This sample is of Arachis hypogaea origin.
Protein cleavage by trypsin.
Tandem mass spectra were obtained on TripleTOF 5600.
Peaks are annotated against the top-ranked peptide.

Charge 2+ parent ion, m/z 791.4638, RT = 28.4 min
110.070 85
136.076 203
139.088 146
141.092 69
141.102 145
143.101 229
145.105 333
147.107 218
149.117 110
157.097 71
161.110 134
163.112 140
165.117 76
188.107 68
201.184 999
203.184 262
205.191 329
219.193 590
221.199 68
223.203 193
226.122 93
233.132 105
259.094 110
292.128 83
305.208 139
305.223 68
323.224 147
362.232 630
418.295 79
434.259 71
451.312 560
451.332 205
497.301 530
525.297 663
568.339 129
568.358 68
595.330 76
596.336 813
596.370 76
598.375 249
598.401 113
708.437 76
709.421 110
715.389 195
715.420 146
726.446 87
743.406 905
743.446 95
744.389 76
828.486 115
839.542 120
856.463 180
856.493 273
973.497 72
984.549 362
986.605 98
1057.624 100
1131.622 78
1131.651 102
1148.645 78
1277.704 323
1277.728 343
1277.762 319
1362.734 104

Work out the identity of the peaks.
ion	m/z
y1 +K(itraq8)	451.312
y2 +F	598.375
y3 +Q	726.446
y4 +I	839.542
y5 +F	986.605
y6 +A	1057.624
b1 +(itraq8)-G	362.232
b2 +Y	525.297
b3 +A	596.336
b4 +F	743.406
b5 +I	856.493
b6 +Q	984.549
b7 +F	1131.622
y3-H2O	708.437
y3-NH3	709.421
a2	497.301
a3	568.339
imm Y	136.076

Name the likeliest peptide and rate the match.
(itraq8)-GYAFIQFK(itraq8)
P(correct): 99%

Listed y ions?
y1, y2, y3, y4, y5 and y6.

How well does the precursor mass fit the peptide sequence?
We calculate m/z 791.4661, so the error is -2.9 ppm.

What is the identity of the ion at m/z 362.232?
m/z 362.232 is b1: the first residue (G), charge 1+.

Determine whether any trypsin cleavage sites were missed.
There are none.